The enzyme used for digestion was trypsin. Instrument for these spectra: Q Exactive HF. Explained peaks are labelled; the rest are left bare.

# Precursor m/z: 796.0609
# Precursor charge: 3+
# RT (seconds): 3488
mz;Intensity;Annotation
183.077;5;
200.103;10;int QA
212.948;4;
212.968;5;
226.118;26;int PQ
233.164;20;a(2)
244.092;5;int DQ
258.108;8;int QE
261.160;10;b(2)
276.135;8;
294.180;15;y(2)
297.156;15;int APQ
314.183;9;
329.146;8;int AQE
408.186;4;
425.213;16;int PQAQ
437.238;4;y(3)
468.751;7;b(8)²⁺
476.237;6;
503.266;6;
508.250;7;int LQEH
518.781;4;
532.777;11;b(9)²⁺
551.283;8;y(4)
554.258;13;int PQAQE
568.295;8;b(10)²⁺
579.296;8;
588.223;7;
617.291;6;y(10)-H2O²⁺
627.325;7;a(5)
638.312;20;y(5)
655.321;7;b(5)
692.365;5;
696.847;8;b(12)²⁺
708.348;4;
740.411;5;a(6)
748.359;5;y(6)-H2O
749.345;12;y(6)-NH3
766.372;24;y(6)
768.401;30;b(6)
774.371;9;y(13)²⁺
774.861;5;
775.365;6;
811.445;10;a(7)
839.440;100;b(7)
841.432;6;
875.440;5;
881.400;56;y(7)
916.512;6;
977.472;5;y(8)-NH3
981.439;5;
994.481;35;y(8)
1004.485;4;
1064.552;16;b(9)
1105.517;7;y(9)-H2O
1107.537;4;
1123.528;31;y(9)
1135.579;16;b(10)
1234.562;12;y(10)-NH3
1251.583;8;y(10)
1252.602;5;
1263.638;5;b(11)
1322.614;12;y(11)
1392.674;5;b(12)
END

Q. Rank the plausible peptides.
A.
1) FLQEHLAPQAQEIDQSNE[Methyl]FK (very likely, 90%)